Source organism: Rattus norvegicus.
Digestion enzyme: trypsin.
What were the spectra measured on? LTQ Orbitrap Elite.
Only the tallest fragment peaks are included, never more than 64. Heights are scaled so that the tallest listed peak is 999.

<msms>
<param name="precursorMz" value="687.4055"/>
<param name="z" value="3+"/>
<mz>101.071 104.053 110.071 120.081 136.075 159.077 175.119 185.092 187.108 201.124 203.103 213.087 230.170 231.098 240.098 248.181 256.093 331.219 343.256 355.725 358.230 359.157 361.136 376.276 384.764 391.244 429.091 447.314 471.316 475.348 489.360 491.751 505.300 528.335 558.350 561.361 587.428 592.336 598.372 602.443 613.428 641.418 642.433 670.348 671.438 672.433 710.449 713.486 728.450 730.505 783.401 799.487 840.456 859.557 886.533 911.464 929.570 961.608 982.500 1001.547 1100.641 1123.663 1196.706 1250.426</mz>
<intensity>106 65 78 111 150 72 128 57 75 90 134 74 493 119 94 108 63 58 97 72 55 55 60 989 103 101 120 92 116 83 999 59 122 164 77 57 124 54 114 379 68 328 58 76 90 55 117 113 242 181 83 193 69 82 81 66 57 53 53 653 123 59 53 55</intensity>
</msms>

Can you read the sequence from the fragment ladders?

Precursor neutral mass is 2059.195 Da (m/z 687.4055, charge state 3+).

y series from the C-terminal end, starting value H2O + H+ (19.018):
y1 376.276: +357.258 = K(+229.16)
y2 489.360: +113.084 = L/I
y3 602.443: +113.083 = L/I
y4 730.505: +128.062 = Q
Spacing between the final y ion and MH+: 1329.70 = residues left unassigned

Series: b; read from: N-terminus; start: a proton (1.007):
b1 343.256: +342.249 = L/I with the terminal +229.16
b2 471.316: +128.060 = Q
b3 528.335: +57.019 = G
b4 641.418: +113.083 = L/I
b5 728.450: +87.032 = S
b6 799.487: +71.037 = A
b8 1001.547: +202.060 = a gap consistent with A + M, or D + S

The complement of y 730.505 lies 329.16 from b 1001.547: residues left unassigned

The steps fix [TMT6plex]-LQGLSA[202.060 Da][329.16 Da]QLLK[TMT6plex], where a mass stands for residues that they leave open. Each L may be isoleucine.

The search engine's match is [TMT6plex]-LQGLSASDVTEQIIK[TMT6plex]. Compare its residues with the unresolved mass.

Gap 202.060 -> SD (202.059)
Gap 329.16 -> VTE (329.159)
Calculated mass 2059.193 Da; observed 2059.195 Da.

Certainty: 0.99
Fragment matches: 101.071 = imm. Q, 159.077 = SA internal, 201.124 = LS internal, 203.103 = TE-CO internal, 213.087 = TE-H2O internal, 230.170 = whole tag, 231.098 = TE internal, 343.256 = b1, 359.157 = TEQ internal, 361.136 = SASD internal, 376.276 = y1, 471.316 = b2, 489.360 = y2, 528.335 = b3, 602.443 = y3, 613.428 = a4, 641.418 = b4, 710.449 = b5-H2O, 728.450 = b5, 730.505 = y4, 799.487 = b6, 1001.547 = b8